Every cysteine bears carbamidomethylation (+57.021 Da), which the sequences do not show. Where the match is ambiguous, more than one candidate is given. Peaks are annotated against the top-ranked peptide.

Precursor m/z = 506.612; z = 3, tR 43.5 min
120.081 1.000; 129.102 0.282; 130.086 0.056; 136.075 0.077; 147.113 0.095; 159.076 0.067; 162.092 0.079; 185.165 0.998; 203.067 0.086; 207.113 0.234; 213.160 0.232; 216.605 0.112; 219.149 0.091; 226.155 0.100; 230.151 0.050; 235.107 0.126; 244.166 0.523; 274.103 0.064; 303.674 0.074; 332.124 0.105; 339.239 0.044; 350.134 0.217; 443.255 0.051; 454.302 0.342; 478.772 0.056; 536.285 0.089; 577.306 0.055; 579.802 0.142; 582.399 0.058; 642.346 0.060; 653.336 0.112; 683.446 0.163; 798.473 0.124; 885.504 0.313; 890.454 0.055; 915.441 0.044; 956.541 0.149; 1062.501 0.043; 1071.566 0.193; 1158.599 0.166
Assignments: y1 +K = 147.113, y2 +P = 244.166, y4 +PL = 454.302, y5 +K = 582.399, y6 +T = 683.446, y7 +D = 798.473, y8 +S = 885.504, y8++ = 443.255, y9 +A = 956.541, y9++ = 478.772, y10 +D = 1071.566, y10++ = 536.285, y11 +S = 1158.599, y11++ = 579.802, y12++ +F = 653.336, b2 +LV = 213.160, y1-H2O = 129.102, y1-NH3 = 130.086, y2-H2O = 226.155, y3-H2O = 339.239, a2 = 185.165, internal-AS = 159.076, internal-SD = 203.067, internal-FS-CO = 207.113, internal-TK = 230.151, internal-FS = 235.107, internal-SDA = 274.103, internal-FSD-H2O = 332.124, internal-FSD = 350.134, imm F = 120.081
Assignment: LVFSDASDTKPLPK (confidence 0.99)
Molecular formula: C69H112N16O22; Theoretical neutral mass: 1516.8137 Da; Share of listed intensity explained: 90%; Bond coverage: 11 of 13; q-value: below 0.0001; Protein match: Serine/threonine-protein kinase StkP (pknB, A0AAX1K050); Precursor neutral mass: 1516.814 Da

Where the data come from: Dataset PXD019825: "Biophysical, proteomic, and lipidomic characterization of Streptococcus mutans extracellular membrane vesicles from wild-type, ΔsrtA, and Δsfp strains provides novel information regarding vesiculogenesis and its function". The sample derives from Streptococcus mutans serotype C. Enzymatic digestion was performed using trypsin. Instrument for these spectra: Q Exactive HF.